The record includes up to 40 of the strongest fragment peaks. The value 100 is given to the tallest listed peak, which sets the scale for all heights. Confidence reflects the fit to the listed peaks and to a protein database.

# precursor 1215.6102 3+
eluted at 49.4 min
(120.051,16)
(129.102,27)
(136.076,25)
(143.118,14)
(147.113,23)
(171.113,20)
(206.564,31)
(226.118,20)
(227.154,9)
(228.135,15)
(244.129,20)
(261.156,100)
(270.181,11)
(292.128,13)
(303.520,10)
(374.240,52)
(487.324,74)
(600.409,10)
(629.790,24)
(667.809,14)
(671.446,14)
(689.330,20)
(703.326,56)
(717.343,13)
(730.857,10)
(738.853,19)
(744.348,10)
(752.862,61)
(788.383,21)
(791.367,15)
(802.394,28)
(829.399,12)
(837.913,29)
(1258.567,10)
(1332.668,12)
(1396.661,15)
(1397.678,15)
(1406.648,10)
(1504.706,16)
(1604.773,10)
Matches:
1) AVGYEDRPAGQNFVVAVLAYQGYNM[+15.9949]EDAIIINK: 0.90
PTMs: oxidation on M25
Cleavages seen: 15 of 32
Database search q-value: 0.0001
Neutral mass: 3643.809 Da
Order not shown by the fragments: A1-V2, Y4-R7, P8-N12, V17-Q21, G22-D27
Peak identities: 129.10 (y1-H2O); 136.08 (immonium Y); 143.12 (a2); 147.11 (y1); 171.11 (b2); 226.12 (int(PAG)); 228.14 (b3); 244.13 (y2-NH3); 261.16 (y2); 270.18 (int(VVA)); 292.13 (int(YQ)); 374.24 (y3); 487.32 (y4); 600.41 (y5); 629.79 (b12^2); 671.45 (y6); 703.33 (b13^2); 744.35 (b14-NH3^2); 752.86 (b14^2); 791.37 (b7); 802.39 (b15^2); 829.40 (b16-NH3^2); 837.91 (b16^2); 1258.57 (b12); 1396.66 (y12); 1504.71 (b14)

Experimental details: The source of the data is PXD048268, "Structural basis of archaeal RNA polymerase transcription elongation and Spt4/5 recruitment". Sample species: Pyrococcus furiosus. Recorded for this sample: material: His-tag affinity eluate from cell lysate; genotype: His-tagged rpoD (RNA polymerase subunit D); treatment: pulldown bait: His-tagged RNA polymerase; time: 12 hours growth; medium: half-strength SME with yeast extract, peptone, pyruvate; setting: 95 °C, anaerobic. Proteins were cut into peptides with trypsin. Recorded on Q Exactive HF.